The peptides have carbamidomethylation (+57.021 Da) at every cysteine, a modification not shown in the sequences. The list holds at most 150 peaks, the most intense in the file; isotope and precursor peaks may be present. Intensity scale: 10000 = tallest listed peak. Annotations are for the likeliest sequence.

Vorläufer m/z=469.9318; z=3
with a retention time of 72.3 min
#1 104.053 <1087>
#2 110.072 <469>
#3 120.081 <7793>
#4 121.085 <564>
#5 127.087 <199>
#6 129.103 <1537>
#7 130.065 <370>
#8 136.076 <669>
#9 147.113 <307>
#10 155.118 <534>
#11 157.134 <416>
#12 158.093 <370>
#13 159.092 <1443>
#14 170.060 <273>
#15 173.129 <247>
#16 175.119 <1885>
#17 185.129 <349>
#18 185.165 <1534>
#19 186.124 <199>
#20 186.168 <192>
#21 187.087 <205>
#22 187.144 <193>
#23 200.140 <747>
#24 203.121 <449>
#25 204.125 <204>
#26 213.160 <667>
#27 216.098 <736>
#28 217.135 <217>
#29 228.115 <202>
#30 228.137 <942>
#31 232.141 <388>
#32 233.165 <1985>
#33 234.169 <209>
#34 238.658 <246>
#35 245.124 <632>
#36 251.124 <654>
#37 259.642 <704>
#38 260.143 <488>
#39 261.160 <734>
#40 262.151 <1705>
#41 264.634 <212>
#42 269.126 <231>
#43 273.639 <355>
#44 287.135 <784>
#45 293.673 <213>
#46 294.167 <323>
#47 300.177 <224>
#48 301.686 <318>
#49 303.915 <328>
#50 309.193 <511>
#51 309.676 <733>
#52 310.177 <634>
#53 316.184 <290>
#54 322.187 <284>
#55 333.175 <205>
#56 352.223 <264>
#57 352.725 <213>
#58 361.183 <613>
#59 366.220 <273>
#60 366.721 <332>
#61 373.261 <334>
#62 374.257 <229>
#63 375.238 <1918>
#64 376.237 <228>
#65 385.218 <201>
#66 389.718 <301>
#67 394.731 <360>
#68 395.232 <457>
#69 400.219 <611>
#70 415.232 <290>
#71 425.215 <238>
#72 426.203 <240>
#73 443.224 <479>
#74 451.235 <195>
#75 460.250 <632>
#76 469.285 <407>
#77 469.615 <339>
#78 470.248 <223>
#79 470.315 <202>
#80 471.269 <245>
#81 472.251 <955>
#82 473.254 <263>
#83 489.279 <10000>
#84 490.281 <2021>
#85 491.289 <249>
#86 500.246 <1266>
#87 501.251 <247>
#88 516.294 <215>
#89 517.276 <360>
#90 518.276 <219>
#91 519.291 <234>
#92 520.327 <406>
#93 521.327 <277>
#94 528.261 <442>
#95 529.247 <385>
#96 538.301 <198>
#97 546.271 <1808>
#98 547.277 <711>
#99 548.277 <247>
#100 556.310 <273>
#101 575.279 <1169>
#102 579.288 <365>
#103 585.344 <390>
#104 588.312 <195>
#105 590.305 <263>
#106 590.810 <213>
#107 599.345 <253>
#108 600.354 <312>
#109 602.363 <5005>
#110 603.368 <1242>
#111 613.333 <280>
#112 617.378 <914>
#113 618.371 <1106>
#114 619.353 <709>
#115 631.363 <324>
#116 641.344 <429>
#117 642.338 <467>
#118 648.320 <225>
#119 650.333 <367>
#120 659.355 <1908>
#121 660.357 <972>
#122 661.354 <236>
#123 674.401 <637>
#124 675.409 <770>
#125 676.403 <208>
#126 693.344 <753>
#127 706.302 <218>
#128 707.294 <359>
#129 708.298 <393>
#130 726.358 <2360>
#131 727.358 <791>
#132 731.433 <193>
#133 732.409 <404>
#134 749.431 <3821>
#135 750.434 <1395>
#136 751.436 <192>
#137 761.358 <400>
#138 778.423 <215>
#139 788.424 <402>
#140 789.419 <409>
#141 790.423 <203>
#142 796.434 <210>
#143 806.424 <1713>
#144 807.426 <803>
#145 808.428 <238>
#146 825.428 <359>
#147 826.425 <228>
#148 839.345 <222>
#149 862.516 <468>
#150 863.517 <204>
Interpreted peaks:
Imm-M: 104.05
Imm-F: 120.08
Imm-F isotope: 121.09
internal AI-28: 157.13
y1-17: 158.09
y1: 175.12
internal AI: 185.13
internal IN-28: 200.14
internal NT: 216.10
internal IN: 228.14
internal IF-28: 233.17
internal IF-28 isotope: 234.17
y2-17: 245.12
internal IF: 261.16
y2: 262.15
b5-18^2+: 264.63
internal NTA-18: 269.13
b5^2+: 273.64
internal NTA: 287.14
y5^2+: 301.69
y3: 375.24
y3 isotope: 376.24
internal NTAI: 400.22
internal KNTA: 415.23
y4-18: 471.27
y4-17: 472.25
y4-17 isotope: 473.25
y4: 489.28
y4 isotope: 490.28
y4 2nd isotope: 491.29
b9^2+: 517.28
a5: 518.28
b5-18: 528.26
b5-17: 529.25
b5: 546.27
b5 isotope: 547.28
b5 2nd isotope: 548.28
y5: 602.36
y5 isotope: 603.37
a6: 631.36
b6-18: 641.34
b6: 659.36
b6 isotope: 660.36
y6-17: 732.41
y6: 749.43
y6 isotope: 750.43
y6 2nd isotope: 751.44
b7: 806.42
b7 isotope: 807.43
b7 2nd isotope: 808.43
y7: 862.52
y7 isotope: 863.52
Interpretation: MKNTAIFINISR - secure
PTMs: none
Molecular formula: C62H106N18O17S
Precursor error: +2.2 ppm
Cleavages seen: 7 of 11
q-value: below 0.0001
Protein: Glyoxylate reductase/hydroxypyruvate reductase (Grhpr, Q91Z53)
Organism: Mus musculus
Observed mass: 1406.774 Da
Order taken from the database: M1-A5
Looks chimeric with: GKGIYMWDVEGR, charge 3, m/z 470.90; its peaks: b2 186.12, y2 232.14, y3 361.18, y4 460.25, b5 519.29, y5 575.28, b6 650.33, y6 761.36

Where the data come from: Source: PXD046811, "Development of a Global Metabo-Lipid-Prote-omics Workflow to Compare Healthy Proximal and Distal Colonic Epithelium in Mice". The origin of the sample is Mus musculus. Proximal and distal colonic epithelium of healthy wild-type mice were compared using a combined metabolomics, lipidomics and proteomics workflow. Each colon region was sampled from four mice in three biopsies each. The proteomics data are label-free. For digestion, trypsin was used. Note that the data were acquired on Q Exactive HF-X with HCD fragmentation.